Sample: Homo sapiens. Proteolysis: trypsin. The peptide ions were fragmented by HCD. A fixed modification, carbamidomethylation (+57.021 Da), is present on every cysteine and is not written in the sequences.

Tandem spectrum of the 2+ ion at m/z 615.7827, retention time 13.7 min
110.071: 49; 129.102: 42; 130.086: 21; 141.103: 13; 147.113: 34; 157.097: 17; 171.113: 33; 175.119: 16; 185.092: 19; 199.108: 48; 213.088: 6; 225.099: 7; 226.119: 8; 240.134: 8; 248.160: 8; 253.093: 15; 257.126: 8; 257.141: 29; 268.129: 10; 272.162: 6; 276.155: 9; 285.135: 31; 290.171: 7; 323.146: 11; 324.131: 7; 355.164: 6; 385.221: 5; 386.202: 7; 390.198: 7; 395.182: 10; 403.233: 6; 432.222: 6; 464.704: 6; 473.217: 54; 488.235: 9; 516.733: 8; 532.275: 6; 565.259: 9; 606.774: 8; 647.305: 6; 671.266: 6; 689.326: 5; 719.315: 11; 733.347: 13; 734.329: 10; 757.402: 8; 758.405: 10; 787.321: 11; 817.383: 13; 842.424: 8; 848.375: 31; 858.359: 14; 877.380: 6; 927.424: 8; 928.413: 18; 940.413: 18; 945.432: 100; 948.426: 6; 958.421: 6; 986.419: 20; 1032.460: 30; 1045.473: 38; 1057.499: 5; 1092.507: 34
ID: TPSPNSN[+0.9840]EQQK
Confidence in the match: favoured, 65%
Not ruled out: TPSPN[+0.9840]SNEQQK (outside chance, 30%)
Too few site-determining ions to place the modification firmly.
Source protein: Differentially expressed in FDCP 6 homolog (DEF6, Q9H4E7)
Location: 595-605
Organism: Homo sapiens
Marked peaks (top candidate): 129.10 -> y1-18 | 130.09 -> y1-17 | 147.11 -> y1 | 157.10 -> internal PS-28 | 171.11 -> a2 | 185.09 -> internal PS | 199.11 -> b2 | 257.13 -> internal QQ | 268.13 -> b3-18 | 385.22 -> y3-18 | 386.20 -> y3-17 | 403.23 -> y3 | 464.70 -> y8-17^2 | 473.22 -> y8^2 | 516.73 -> y9^2 | 532.28 -> y4 | 565.26 -> y10^2 | 606.77 -> precursor-18^2 | 647.31 -> y5 | 671.27 -> internal PNSN[+0.9840]EQ | 734.33 -> y6 | 848.38 -> y7 | 927.42 -> y8-18 | 945.43 -> y8 | 1032.46 -> y9